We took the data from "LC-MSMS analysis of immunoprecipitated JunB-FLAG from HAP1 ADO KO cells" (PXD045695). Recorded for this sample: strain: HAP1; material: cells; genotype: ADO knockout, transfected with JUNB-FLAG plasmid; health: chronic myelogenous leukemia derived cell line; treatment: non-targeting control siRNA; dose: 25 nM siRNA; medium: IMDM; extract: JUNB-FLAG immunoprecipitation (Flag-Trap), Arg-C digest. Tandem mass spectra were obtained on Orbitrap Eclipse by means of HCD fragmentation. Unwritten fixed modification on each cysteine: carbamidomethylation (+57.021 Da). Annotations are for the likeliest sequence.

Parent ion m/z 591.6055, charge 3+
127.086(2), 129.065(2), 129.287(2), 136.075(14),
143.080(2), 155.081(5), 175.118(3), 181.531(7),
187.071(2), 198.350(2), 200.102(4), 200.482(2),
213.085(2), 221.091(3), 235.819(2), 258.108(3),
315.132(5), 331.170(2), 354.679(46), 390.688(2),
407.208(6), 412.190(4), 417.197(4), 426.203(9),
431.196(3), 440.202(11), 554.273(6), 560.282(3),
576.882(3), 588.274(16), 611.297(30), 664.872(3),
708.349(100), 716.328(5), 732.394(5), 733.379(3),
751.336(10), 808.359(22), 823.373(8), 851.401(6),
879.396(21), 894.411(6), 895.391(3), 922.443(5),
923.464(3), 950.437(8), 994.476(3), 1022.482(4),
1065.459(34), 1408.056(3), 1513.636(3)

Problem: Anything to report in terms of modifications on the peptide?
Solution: No.

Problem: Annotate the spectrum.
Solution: 175.118 = y1 +R, 407.208 = y3 +TM, 554.273 = y4 +F, 611.297 = y5 +G, 708.349 = y6 +P, 354.679 = y6²⁺, 823.373 = y7 +D, 412.190 = y7²⁺, 894.411 = y8 +A, 1022.482 = y10 +GA, 331.170 = b3 +SSR, 588.274 = b5 +QE, 751.336 = b6 +Y, 808.359 = b7 +G, 879.396 = b8 +A, 440.202 = b8²⁺, 950.437 = b9 +A, 1065.459 = b10 +D, 431.196 = b8-H2O²⁺, 560.282 = a5, 851.401 = a8, 922.443 = a9, 127.086 = internal PG-CO, 129.065 = internal GA, 143.080 = internal AA, 155.081 = internal PG, 187.071 = internal AD, 200.102 = internal GAA, 213.085 = internal DP, 221.091 = internal YG, 258.108 = internal QE, 315.132 = internal GAAD, 136.075 = imm. Y

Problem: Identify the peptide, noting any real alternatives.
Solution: {"SSRQEYGAADPGFTMR": 0.99}

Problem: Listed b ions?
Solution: b3, b5, b6, b7, b8, b9 and b10.

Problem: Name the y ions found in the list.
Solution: y1, y3, y4, y5, y6, y7, y8 and y10.

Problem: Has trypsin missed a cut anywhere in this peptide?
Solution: The chain stayed uncut after R3, which makes 1.

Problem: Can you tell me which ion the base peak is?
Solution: What appears at m/z 708.349 is y6, namely the last 6 residues (PGFTMR), charge 1+.